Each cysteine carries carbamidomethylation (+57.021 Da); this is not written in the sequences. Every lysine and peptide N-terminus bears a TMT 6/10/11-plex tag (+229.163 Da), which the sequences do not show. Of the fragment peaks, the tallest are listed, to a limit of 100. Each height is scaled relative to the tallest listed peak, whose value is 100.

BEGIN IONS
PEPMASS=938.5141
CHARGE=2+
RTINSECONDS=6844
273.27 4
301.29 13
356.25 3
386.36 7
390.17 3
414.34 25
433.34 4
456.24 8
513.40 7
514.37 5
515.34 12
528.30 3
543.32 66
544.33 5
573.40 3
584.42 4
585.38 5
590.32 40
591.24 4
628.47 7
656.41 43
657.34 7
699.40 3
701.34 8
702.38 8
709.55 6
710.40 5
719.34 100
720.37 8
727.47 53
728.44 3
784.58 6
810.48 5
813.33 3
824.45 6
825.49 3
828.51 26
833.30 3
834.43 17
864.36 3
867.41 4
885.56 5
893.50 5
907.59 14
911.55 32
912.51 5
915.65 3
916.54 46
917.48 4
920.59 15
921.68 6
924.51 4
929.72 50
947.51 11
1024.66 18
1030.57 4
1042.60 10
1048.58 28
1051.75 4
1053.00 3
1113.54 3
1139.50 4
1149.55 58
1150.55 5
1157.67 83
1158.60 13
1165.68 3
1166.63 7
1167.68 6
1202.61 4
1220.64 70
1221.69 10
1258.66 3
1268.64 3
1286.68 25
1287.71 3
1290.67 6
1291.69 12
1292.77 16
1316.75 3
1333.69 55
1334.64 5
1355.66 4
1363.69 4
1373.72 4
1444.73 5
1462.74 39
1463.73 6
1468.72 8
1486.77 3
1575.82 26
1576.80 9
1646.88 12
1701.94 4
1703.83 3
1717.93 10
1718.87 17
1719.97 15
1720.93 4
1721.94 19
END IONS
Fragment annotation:
390.17: y_3
590.32: y_5
719.34: y_6
834.43: y_7
947.51: y_8
1048.58: y_9
1149.55: y_10
1220.64: y_11
1333.69: y_12
1462.74: y_13
1575.82: y_14
301.29: b_1
414.34: b_2
543.32: b_3
656.41: b_4
727.47: b_5
828.51: b_6
1042.60: b_8
1157.67: b_9
1286.68: b_10
1373.72: b_11
1486.77: b_12
1701.94: b_14
573.40: y_5-NH3
701.34: y_6-H2O
702.38: y_6-NH3
1030.57: y_9-H2O
1202.61: y_11-H2O
1316.75: y_12-NH3
1444.73: y_13-H2O
709.55: b_5-H2O
810.48: b_6-H2O
911.55: b_7-H2O
1024.66: b_8-H2O
1268.64: b_10-H2O
1355.66: b_11-H2O
1468.72: b_12-H2O
273.27: a_1
386.36: a_2
515.34: a_3
628.47: a_4
699.40: a_5
929.72: p-H2O^2+
544.33: b_3 isotope
591.24: y_5 isotope
657.34: b_4 isotope
720.37: y_6 isotope
728.44: b_5 isotope
912.51: b_7-H2O isotope
1150.55: y_10 isotope
1158.60: b_9 isotope
1221.69: y_11 isotope
1287.71: b_10 isotope
1334.64: y_12 isotope
1463.73: y_13 isotope
1576.80: y_14 isotope
Call: AIELATTLDESLTNR (secure)
Mods: only the fixed ones; Formula: C77[13C]4H139N20[15N]O29; Error: -0.8 ppm; Matched intensity: 77%; Cleavages seen: 13 of 14; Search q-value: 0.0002; Source protein: N-alpha-acetyltransferase 15, NatA auxiliary subunit (NAA15, Q9BXJ9); Position in protein: 783-797; Taxon: Homo sapiens; Observed mass: 1875.014 Da

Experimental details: The sample derives from Homo sapiens. Experimental condition: fraction: 2. Proteolytic enzyme: trypsin. These are CID spectra acquired on Orbitrap Fusion Lumos. Low-resolution MS/MS; allow 0.5 m/z on fragment masses.